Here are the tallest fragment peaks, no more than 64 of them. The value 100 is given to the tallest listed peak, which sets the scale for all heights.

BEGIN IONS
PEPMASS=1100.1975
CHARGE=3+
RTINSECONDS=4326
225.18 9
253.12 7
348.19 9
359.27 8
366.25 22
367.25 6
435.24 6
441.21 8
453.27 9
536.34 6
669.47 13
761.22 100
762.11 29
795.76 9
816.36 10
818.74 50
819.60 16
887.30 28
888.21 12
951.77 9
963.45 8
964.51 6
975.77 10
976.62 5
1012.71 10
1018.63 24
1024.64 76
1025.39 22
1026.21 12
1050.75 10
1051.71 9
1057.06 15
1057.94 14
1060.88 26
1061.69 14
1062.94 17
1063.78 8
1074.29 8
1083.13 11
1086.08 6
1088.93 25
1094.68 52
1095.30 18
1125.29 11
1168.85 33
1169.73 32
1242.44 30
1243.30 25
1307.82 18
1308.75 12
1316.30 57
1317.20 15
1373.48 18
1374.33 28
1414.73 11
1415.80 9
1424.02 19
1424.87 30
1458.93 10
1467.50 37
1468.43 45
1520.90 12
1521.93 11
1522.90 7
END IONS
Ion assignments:
b3-H2O+	348.19
y3+	359.27
b3+	366.25
b3+ iso1	367.25
b4-H2O+	435.24
b4+	453.27
b5-H2O+	536.34
b6+	669.47
y13++	761.22
b7+	816.36
y14++	818.74
y15++	887.30
y16++	951.77
b8+	963.45
y17++	1025.39
y18++	1060.88
y19++	1125.29
y20++	1168.85
y21++	1242.44
y11+	1307.82
y11+ iso1	1308.75
y23++	1373.48
y24++	1424.02
y25++	1467.50
y13+	1520.90
y13+ iso1	1521.93
Sequences that fit:
* LDHSTDFFSEAFEHN[Deamidated]GRPYSLLVYIPSR [very likely, 95%]
Mods: deamidation on N15; Monoisotopic mass: 3297.5731 Da; Error: -0.7 ppm; Intensity explained: 43%; Bonds covered: 15 of 27; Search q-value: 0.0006; Taxon: Homo sapiens; Precursor neutral mass: 3297.571 Da; Order taken from the database: L1-H3, G16-R17, P18-I25, P26-R28

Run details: Origin (species): Homo sapiens. Protein cleavage by trypsin. Note that the data were acquired on Orbitrap Fusion with HCD fragmentation. Fragments were measured at unit resolution, so match them within 0.5 m/z.